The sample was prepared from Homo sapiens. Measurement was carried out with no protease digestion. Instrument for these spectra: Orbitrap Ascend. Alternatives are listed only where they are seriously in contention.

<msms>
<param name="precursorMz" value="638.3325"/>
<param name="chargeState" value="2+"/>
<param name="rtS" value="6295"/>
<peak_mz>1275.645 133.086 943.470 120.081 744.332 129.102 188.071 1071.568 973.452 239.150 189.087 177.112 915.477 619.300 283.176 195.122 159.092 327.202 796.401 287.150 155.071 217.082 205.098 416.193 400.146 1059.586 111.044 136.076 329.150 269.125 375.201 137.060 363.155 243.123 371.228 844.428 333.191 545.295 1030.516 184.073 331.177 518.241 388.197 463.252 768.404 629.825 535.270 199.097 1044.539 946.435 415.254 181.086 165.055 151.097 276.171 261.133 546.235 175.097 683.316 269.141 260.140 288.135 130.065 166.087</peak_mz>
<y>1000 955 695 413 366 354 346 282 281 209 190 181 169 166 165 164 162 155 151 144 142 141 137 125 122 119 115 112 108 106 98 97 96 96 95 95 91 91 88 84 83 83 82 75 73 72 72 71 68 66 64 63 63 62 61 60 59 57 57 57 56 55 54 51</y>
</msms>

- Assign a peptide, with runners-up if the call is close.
  * SEFRYLFKW	99%

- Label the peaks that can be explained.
  imm(F)	120.081
imm(Y)	136.076
imm(W)	159.092
a2	189.087
y1	205.098
b2	217.082
y2	333.191
b5	683.316
a6	768.404
b6	796.401
a7	915.477
b7	943.470
y7	1059.586
b8	1071.568

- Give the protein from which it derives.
  E3 ubiquitin-protein ligase RNFT1 (RNFT1, Q5M7Z0), residues 142 to 150.

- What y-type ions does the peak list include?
  y1, y2 and y7.